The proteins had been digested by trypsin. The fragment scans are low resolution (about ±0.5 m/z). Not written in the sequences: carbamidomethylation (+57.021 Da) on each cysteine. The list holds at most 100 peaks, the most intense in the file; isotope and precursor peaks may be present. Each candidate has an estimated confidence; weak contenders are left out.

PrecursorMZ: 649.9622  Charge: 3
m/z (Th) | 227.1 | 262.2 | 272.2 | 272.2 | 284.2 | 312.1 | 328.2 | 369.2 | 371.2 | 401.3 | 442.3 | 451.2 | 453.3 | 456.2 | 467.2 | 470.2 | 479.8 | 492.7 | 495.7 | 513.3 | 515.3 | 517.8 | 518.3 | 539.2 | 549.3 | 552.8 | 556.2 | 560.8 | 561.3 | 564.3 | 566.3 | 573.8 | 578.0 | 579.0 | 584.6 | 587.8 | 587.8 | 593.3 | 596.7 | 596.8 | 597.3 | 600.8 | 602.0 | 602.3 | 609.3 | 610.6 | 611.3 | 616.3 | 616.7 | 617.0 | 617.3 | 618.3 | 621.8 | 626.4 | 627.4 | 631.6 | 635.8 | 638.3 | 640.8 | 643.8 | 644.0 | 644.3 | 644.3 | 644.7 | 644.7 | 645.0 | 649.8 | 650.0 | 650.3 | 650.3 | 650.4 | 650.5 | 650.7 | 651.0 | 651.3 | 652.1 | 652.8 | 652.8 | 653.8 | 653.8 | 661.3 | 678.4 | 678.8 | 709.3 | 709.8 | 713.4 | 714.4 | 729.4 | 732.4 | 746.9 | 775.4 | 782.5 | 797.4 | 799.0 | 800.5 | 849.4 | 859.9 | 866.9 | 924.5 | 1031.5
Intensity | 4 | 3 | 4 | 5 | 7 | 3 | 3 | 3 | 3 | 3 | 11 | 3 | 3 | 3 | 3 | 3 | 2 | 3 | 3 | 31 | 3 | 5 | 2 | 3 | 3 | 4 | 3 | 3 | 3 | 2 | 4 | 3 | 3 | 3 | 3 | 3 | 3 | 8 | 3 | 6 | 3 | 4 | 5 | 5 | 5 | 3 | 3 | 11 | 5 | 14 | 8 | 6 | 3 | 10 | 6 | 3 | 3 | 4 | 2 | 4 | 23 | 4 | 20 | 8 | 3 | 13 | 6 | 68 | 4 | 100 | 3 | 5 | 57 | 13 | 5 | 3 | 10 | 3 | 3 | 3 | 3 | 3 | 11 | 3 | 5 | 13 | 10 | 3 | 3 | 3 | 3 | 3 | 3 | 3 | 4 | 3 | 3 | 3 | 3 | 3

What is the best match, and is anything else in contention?
TPEQHPNDDNSSLAASHK - 99%

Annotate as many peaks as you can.
  284.2 y2
  328.2 b3
  371.2 y3
  442.3 y4
  456.2 b4
  513.3 y5
  515.3 y10 2+
  517.8 b9 2+
  593.3 b5
  616.3 y17 3+
  626.4 y6
  644.0 prec-H2O 3+
  652.8 b12-H2O 2+
  678.4 y13 2+
  713.4 y7
  746.9 y14 2+
  782.5 y8-H2O
  800.5 y8

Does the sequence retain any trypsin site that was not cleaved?
The peptide contains none.

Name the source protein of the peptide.
Casein kinase I homolog 1 (YCK1, P23291), residues 512 to 529.

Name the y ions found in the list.
y2, y3, y4, y5, y6, y7, y8, y10, y13, y14 and y17.

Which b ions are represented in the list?
b3, b4, b5 and b9.